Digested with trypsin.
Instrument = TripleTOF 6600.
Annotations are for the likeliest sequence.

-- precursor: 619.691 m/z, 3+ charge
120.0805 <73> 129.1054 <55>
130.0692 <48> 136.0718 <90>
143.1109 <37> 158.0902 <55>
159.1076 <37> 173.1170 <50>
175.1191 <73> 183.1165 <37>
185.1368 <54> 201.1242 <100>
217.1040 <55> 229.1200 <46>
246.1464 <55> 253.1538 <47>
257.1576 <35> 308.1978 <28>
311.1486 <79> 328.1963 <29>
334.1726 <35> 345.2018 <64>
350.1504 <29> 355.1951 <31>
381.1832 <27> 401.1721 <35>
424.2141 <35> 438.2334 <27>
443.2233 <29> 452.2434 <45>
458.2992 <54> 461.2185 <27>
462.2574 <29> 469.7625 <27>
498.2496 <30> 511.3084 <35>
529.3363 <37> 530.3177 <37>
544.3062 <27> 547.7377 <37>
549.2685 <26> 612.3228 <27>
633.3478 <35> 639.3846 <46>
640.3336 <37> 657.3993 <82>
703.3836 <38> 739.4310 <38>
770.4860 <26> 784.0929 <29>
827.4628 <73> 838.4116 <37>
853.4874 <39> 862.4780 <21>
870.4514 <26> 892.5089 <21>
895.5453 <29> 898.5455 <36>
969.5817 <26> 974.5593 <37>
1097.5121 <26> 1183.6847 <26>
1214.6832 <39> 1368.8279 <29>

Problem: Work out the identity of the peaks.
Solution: y1 (175.1191); y3^2 (173.1170); y5 (529.3363); y6 (657.3993); y7 (770.4860); y9 (898.5455); y10 (969.5817); y13 (1214.6832); b2 (229.1200); y1-17 (158.0902); y3-17 (328.1963); b9-18 (870.4514); a2 (201.1242)

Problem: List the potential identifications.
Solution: VETLSITSGAAGLQALVAR
How sure: probable, 90%
Alternative assignments: n/a